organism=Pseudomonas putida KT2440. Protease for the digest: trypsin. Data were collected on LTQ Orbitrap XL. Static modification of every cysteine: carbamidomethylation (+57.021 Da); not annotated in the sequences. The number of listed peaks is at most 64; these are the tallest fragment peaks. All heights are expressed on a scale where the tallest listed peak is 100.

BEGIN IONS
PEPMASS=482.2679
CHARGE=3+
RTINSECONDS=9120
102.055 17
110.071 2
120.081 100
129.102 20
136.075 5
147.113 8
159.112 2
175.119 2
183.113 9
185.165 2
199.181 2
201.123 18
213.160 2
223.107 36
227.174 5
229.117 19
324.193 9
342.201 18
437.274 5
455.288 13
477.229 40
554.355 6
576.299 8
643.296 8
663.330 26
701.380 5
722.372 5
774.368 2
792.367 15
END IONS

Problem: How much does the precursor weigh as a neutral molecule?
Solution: 1443.782 Da, the result of (m/z minus 1.00728) times 3.

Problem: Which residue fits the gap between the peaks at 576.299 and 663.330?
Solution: The spacing comes out at 87.031. That corresponds to serine (S), residue mass 87.032.

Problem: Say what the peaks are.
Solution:
* 477.229 = y4
* 663.330 = y6
* 129.102 = y1-H2O
* 229.117 = b2
* 342.201 = b3
* 201.123 = a2
* 102.055 = a1
* 792.367 = y7
* 455.288 = b4
* 324.193 = b3-H2O
* 576.299 = y5
* 147.113 = y1
* 554.355 = b5
* 437.274 = b4-H2O
* 227.174 = int. LL
* 185.165 = int. VL-CO
* 213.160 = int. VL
* 774.368 = y7-H2O
* 199.181 = int. LL-CO

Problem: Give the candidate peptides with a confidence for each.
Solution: EVLLVVESVSNEK
Assignment confidence: confident

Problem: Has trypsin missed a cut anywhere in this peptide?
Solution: No missed cleavages.

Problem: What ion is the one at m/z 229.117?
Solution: m/z 229.117 is assigned as b2, that is, the first 2 residues (EV), charge 1+.